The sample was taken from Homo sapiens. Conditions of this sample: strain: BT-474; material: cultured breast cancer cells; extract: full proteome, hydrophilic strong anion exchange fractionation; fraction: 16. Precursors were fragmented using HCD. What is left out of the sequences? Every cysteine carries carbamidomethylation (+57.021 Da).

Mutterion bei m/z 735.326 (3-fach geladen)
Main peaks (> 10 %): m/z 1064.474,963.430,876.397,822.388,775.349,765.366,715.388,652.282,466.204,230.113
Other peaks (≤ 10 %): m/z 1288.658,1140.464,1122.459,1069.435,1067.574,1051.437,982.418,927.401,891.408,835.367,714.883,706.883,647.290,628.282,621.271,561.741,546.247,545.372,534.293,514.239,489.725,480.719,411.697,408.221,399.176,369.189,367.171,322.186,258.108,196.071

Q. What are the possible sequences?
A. (carb)-DVAHWLGCSATSTFNFHPN - very strong, 99%

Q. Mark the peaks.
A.
- 230.113: y2
- 258.108: b2
- 367.171: y3
- 399.176: int. NFH
- 411.697: b7 2+
- 466.204: b4
- 514.239: y4
- 546.247: int. FNFH
- 561.741: b10-H2O 2+
- 621.271: b11 2+
- 628.282: y5
- 652.282: b5
- 765.366: b6
- 775.349: y6
- 822.388: b7
- 876.397: y7
- 963.430: y8
- 982.418: b8
- 1051.437: b9-H2O
- 1064.474: y9

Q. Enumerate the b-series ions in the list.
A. b2, b4, b5, b6, b7, b8 and b11.